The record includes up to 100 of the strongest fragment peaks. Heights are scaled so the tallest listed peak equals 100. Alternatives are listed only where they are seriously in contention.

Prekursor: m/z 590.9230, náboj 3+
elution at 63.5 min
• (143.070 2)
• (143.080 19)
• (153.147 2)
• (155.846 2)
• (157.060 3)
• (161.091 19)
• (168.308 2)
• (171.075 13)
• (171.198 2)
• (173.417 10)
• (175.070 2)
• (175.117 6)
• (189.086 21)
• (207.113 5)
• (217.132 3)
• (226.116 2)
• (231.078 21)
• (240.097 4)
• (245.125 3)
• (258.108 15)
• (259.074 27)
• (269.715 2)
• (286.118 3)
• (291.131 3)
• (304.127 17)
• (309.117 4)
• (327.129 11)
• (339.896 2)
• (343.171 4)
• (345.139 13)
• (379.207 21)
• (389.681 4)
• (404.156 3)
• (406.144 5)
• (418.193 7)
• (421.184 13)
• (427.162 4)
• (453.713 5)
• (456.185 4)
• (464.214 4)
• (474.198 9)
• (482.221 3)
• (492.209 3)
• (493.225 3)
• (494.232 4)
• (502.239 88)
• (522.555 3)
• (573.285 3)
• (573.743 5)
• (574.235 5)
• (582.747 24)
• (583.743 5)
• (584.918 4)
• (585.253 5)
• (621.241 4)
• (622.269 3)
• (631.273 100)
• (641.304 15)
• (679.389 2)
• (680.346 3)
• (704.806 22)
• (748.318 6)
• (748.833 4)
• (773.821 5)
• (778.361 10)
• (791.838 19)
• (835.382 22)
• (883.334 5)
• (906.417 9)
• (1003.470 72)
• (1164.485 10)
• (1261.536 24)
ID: STSSFPC[+58.0055]PAGHFN[+0.9840]GFR
Conf.: very strong, 99%
Precursor error: +0.2 ppm
Matched intensity: 79%
Backbone bonds with an ion: 13 of 15
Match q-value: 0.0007
Organism: Homo sapiens
Neutral mass: 1769.747 Da
Order not fixed by the main ion series: S1-T2, G14-F15
Annotation:
mz,ion
175.12,y1
379.21,y3
494.23,y4
641.30,y5
778.36,y6
389.68,y6 2+
835.38,y7
418.19,y7 2+
906.42,y8
453.71,y8 2+
1003.47,y9
502.24,y9 2+
1164.49,y10
582.75,y10 2+
1261.54,y11
631.27,y11 2+
704.81,y12 2+
748.32,y13 2+
791.84,y14 2+
189.09,b2
574.24,y10-NH3 2+
171.08,b2-H2O
258.11,b3-H2O
345.14,b4-H2O
492.21,b5-H2O
161.09,a2
584.92,parent-H2O 3+
157.06,int(SS-H2O)
175.07,int(SS)
217.13,int(FP-CO)
226.12,int(PAG)
231.08,int(PC[+58.0055]-CO)
245.13,int(FP)
259.07,int(PC[+58.0055])
406.14,int(FPC[+58.0055])
427.16,int(PC[+58.0055]PA)
621.24,int(PC[+58.0055]PAGH)
585.25,parent-H2O 3+ isotope

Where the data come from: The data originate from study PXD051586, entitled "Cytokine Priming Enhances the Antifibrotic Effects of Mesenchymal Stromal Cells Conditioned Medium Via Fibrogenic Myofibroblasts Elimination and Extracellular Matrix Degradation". Source organism: Homo sapiens. Conditioned medium concentrated on 3 kDa filters, protein quantified by Bradford, trypsin digestion; label-free LC-MS/MS on Ultimate 3000 HPLC with Orbitrap Fusion; Mascot search against human SwissProt. Peptides were produced with trypsin as the protease. MS instrument: Orbitrap Fusion.